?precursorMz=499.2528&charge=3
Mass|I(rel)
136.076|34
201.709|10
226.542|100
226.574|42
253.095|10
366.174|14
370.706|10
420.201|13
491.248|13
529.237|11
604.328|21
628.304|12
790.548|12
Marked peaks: 420.201 (y4), 491.248 (y5), 604.328 (y6), 253.095 (b2), 366.174 (b3), 529.237 (b4), 628.304 (b5), 136.076 (imm. Y)
Candidate peptides:
1. HDLYVTYLASGEK - 0.99
Error: +0.7 ppm | Matched intensity: 43% | Bond coverage: 7 of 12 | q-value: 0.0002 | From protein: Carbohydrate ABC transporter substrate-binding protein, CUT1 family (SAMN02745226_00049, A0A1M7RR52) | Location: 66-78 | Observed mass: 1494.737 Da | Residues whose order the peaks leave open: H1-D2, T6-Y7, S10-K13

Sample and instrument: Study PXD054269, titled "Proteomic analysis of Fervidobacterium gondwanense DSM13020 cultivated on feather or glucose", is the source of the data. Organism: Fervidobacterium gondwanense DSM 13020. Conditions of this sample: strain: DSM 13020; genome: CP126501. Proteins were cut into peptides with trypsin. The peptides were measured on Orbitrap Exploris 480.